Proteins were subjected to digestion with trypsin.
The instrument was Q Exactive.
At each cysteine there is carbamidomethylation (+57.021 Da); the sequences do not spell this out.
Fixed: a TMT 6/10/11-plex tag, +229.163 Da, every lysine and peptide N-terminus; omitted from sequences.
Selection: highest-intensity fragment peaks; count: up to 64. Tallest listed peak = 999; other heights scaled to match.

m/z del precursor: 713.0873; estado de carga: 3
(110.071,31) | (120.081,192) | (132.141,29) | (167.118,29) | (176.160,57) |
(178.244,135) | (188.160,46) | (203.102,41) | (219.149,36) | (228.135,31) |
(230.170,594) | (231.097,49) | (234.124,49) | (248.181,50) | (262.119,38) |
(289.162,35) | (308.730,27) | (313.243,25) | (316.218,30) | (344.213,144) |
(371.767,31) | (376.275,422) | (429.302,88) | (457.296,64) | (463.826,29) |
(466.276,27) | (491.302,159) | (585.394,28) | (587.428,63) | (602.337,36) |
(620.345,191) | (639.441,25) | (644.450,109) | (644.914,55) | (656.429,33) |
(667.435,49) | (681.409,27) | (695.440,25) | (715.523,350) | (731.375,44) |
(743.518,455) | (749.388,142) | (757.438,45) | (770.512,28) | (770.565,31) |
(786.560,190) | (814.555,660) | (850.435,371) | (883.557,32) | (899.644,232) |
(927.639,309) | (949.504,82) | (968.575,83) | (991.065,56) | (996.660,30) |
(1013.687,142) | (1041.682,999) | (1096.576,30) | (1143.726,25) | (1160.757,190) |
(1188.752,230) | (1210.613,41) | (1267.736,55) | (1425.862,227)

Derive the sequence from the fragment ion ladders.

For precursor m/z 713.0873 and charge 3+: neutral mass 2136.240 Da.

y-ion series, C-terminus onward, starting at 19.018 (water plus a proton):
y1 376.275: +357.257 = K(+229.16)
y2 491.302: +115.027 = D
y3 620.345: +129.043 = E
y4 749.388: +129.043 = E
y5 850.435: +101.047 = T
y6 949.504: +99.069 = V
y7 1096.576: +147.072 = F
y8 1210.613: +114.037 = N
Gap between the last y ion and the whole peptide (MH+): 926.63 = an unassigned stretch

b series (read from the N-terminus; start 1.007, a proton):
b1 587.428: +586.421 = K(+229.16) with the terminal +229.16
b2 644.450: +57.022 = G
b3 743.518: +99.068 = V
b4 814.555: +71.037 = A
b5 927.639: +113.084 = L/I
b6 1041.682: +114.043 = N
b7 1188.752: +147.070 = F

matched_peptide = KGVAINFVTEEDK; calculated_mass = 2136.240 Da. Note that the steps do not separate L from I.

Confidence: very high
Fragment ions:
376.275  y1
491.302  y2
620.345  y3
749.388  y4
850.435  y5
949.504  y6
1096.576  y7
1210.613  y8
587.428  b1
644.450  b2
743.518  b3
814.555  b4
927.639  b5
1041.682  b6
1188.752  b7
602.337  y3-H2O
731.375  y4-H2O
715.523  a3
786.560  a4
899.644  a5
1013.687  a6
1160.757  a7
203.102  internal TE-CO
228.135  internal IN
231.097  internal TE
234.124  internal NF-CO
262.119  internal NF
120.081  immonium F
230.170  intact tag